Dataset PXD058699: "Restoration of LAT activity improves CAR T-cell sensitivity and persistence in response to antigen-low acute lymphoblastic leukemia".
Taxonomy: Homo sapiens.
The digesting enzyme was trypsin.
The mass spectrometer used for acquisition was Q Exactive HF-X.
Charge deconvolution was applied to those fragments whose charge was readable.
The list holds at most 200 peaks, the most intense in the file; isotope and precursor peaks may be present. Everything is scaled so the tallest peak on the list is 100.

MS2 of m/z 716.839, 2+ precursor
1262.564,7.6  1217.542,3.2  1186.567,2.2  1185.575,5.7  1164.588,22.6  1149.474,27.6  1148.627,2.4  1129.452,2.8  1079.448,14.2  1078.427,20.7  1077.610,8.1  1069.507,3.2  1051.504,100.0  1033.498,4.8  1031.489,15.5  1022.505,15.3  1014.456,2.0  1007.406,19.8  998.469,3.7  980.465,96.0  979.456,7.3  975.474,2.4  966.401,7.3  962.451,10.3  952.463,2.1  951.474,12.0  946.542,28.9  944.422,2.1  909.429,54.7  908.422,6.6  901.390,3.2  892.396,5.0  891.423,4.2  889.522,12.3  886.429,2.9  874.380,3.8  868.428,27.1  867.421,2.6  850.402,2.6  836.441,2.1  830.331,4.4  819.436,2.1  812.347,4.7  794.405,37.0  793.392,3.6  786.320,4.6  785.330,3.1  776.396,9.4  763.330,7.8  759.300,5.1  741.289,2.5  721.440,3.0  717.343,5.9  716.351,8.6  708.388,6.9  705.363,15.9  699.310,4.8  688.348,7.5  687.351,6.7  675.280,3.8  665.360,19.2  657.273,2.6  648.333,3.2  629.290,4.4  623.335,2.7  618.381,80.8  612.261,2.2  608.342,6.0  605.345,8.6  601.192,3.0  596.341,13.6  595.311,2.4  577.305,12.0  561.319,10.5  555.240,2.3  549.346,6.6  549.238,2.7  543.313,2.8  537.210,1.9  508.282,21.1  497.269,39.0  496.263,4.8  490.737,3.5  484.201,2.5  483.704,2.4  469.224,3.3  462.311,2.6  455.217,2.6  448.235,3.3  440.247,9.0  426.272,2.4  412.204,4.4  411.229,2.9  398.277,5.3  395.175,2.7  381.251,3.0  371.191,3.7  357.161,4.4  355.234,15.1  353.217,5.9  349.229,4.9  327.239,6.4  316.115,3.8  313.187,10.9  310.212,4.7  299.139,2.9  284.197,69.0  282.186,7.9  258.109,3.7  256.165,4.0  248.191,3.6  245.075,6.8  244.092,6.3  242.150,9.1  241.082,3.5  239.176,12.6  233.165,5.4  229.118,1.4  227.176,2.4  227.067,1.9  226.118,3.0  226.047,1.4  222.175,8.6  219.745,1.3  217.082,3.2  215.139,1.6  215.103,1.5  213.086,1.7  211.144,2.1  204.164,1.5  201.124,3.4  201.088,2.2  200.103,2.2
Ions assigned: {"222.175": "y2", "353.217": "y3", "440.247": "y4", "497.269": "y5", "596.341": "y6", "763.330": "y7", "1007.406": "y9", "1078.427": "y10", "1149.474": "y11", "1262.564": "y12", "284.197": "b3", "355.234": "b4", "426.272": "b5", "204.164": "y2-H2O", "665.360": "y7-H3PO4", "794.405": "y8-H3PO4", "874.380": "y8-H2O", "909.429": "y9-H3PO4", "455.217": "y9-H3PO4++", "980.465": "y10-H3PO4", "490.737": "y10-H3PO4++", "1051.504": "y11-H3PO4", "1164.588": "y12-H3PO4", "327.239": "a4", "398.277": "a5", "217.082": "internal DE-CO", "227.067": "internal DE-H2O", "227.176": "internal IL", "245.075": "internal DE", "256.165": "internal LAA", "258.109": "internal AAD", "316.115": "internal ADE", "371.191": "internal LAAD", "1079.448": "y10 M+1"}
Match: GILAADES(+79.97)VGSMAK(+4.03)
Posterior probability: 99%
Close rivals: none
Formula: C56H94[2H]4N15O24PS
Explained intensity: 51%
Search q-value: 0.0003
From protein: Fructose-bisphosphate aldolase C (ALDOC, P09972)